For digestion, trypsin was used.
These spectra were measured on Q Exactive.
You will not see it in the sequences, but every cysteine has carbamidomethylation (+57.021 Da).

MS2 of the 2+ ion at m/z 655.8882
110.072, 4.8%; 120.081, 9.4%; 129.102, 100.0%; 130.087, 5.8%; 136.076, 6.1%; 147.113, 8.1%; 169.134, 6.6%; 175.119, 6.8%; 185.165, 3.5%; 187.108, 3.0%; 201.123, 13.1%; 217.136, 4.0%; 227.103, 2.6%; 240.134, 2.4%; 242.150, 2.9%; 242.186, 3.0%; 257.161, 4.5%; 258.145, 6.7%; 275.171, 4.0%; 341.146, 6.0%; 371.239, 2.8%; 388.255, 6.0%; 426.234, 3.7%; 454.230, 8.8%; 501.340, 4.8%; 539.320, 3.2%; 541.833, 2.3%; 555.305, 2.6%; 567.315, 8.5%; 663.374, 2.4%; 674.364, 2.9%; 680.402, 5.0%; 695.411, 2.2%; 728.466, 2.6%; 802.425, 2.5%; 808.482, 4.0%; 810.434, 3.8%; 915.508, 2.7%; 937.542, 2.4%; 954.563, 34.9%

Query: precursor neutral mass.
1309.762 Da, i.e. (m/z − 1.00728) × 2.

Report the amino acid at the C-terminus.
K, that is, lysine.

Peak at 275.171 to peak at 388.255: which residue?
Gap: 113.084 | Match: leucine or isoleucine (L/I) | Residue mass: 113.084

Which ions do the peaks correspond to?
y1+	147.113
y2+	275.171
y3+	388.255
y4+	501.340
y6+	728.466
y8+	954.563
y9++	541.833
b7+	810.434
y1-H2O+	129.102
y1-NH3+	130.087
y2-H2O+	257.161
y2-NH3+	258.145
y8-NH3+	937.542
a2+	201.123
int(PEN)	341.146
int(PENI)	454.230
int(PENIL)	567.315
int(PENILL)	680.402

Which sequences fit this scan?
DLKPENILLQK (confidence 0.99)